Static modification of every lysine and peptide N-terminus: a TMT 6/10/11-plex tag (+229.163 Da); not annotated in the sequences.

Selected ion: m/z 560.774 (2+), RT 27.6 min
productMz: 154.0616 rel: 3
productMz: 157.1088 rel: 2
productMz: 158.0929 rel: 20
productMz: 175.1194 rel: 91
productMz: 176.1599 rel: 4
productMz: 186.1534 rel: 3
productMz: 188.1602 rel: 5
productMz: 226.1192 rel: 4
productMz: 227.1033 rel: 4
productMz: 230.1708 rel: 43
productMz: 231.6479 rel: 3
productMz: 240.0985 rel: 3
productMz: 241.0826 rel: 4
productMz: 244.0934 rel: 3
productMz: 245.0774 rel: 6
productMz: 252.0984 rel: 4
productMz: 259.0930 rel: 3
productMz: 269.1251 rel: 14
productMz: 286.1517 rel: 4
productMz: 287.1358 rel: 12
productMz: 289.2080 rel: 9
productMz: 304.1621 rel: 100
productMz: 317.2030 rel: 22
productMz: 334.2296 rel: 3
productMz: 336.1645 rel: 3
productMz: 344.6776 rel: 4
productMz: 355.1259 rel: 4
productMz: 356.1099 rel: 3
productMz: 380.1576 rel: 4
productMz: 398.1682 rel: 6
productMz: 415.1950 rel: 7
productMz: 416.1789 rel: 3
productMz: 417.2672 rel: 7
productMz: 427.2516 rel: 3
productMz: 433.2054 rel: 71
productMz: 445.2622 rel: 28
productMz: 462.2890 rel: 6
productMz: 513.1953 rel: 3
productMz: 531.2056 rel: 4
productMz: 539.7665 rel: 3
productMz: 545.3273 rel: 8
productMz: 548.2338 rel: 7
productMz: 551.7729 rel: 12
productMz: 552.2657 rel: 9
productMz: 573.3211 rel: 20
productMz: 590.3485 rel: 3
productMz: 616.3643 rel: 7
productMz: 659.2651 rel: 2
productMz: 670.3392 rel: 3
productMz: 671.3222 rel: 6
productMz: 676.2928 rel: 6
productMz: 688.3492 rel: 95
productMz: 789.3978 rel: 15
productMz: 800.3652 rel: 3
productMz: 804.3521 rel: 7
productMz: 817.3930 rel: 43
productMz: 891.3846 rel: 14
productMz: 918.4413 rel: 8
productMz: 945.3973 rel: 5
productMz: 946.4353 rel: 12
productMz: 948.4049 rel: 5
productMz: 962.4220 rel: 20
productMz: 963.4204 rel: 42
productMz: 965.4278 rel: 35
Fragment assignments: 175.12 (y1 +R); 304.16 (y2 +E); 433.21 (y3 +E); 548.23 (y4 +D); 676.29 (y5 +Q); 804.35 (y6 +Q); 317.20 (b1 +S); 445.26 (b2 +Q); 573.32 (b3 +Q); 688.35 (b4 +D); 817.39 (b5 +E); 946.44 (b6 +E); 157.11 (y1-18); 158.09 (y1-17); 286.15 (y2-18); 287.14 (y2-17); 415.20 (y3-18); 416.18 (y3-17); 531.21 (y4-17); 659.27 (y5-17); 427.25 (b2-18); 670.34 (b4-18); 671.32 (b4-17); 800.37 (b5-17); 289.21 (a1); 417.27 (a2); 545.33 (a3); 789.40 (a5); 918.44 (a6); 551.77 (prec-18^2+); 552.27 (prec-17^2+); 241.08 (internal-EE-18); 244.09 (internal-QD); 245.08 (internal-DE); 259.09 (internal-EE); 230.17 (tag ion)
Possible identities:
#1 SQQDEER [0.99]
Mods: only the fixed ones | Formula: C41[13C]4H74N13[15N]O19 | Theoretical neutral mass: 1119.5359 Da | Explained intensity: 76% | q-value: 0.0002 | Observed mass: 1119.533 Da

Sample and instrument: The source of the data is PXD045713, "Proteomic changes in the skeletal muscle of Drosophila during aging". Sample organism: Drosophila melanogaster. Experimental condition: run type: fraction series; strain: w1118; material: thorax (skeletal muscle), male; mixed conditions: age 1 week and 8 weeks; fraction: 12. Proteolytic enzyme: trypsin. Recorded with HCD fragmentation (instrument: Orbitrap Fusion).